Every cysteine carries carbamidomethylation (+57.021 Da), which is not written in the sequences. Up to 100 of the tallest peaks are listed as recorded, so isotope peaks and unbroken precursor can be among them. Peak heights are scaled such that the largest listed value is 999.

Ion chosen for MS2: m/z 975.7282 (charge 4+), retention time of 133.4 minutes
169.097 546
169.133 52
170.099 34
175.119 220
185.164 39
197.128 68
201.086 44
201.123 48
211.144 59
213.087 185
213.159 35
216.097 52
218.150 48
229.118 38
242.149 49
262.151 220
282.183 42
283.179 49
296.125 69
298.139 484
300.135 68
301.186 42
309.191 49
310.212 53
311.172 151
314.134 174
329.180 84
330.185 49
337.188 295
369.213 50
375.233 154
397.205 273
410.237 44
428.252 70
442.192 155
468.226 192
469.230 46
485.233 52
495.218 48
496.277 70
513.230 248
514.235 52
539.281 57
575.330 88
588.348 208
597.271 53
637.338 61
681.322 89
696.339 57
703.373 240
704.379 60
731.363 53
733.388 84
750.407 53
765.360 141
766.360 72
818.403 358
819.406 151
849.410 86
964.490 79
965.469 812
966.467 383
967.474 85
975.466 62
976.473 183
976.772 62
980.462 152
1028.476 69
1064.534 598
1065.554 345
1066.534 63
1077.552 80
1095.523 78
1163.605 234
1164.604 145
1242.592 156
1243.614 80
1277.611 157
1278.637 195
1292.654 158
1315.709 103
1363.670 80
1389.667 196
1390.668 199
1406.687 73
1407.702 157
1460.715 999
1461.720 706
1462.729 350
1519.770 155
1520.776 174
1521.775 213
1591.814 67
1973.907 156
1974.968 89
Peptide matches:
1. LTEVHGLTEDFFAPDTGAAPAPAMPAEVVFDDNVLSR [confident, 99%]
Modified residues: none
Error: +2.9 ppm
Share of listed intensity explained: 71%
Protein match: Glutamate-ammonia ligase adenylyltransferase (glnE, Q5LQG7)
Position in protein: 426-462
Taxon: Ruegeria pomeroyi
Precursor neutral mass: 3898.884 Da
Residues the ladder does not order: L1-G6, T8-D10, P14-A19, P20-P25, N33-V34
What each peak is: 169.097 (int(AP)); 170.099 (int(AP) iso1); 175.119 (y1); 185.164 (int(VL-28)); 197.128 (b2-18); 201.086 (int(AE)); 201.123 (int(LS)); 213.087 (int(PD)); 213.159 (int(VL)); 229.118 (int(EV)); 262.151 (y2); 296.125 (int(PDT-18)); 298.139 (int(PAE)); 300.135 (int(PAM)); 311.172 (int(AAPA)); 314.134 (int(PDT)); 337.188 (int(APAP)); 375.233 (y3); 397.205 (int(PAEV)); 442.192 (int(PDTGA)); 468.226 (int(PAPAM)); 469.230 (int(PAPAM) iso1); 496.277 (int(PAEVV)); 513.230 (int(PDTGAA)); 514.235 (int(PDTGAA) iso1); 588.348 (y5); 597.271 (int(PAMPAE)); 637.338 (b6); 703.373 (y6); 704.379 (y6 iso1); 750.407 (b7); 818.403 (y7); 819.406 (y7 iso1); 964.490 (y18^2+); 965.469 (y8); 966.467 (y8 iso1); 967.474 (y8 iso2); 1064.534 (y9); 1095.523 (b10); 1163.605 (y10); 1164.604 (y10 iso1); 1242.592 (b11); 1292.654 (y11); 1363.670 (y12); 1389.667 (b12); 1390.668 (b12 iso1); 1460.715 (b13); 1461.720 (b13 iso1); 1462.729 (b13 iso2)

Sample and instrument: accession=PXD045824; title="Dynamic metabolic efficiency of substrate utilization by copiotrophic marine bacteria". Organisms in this study: Alteromonas macleodii and Ruegeria pomeroyi DSS-3. The sample: strain: DSS-3; material: cells; medium: acetate. Proteolysis: trypsin. Measurements were performed with Orbitrap Fusion as the instrument.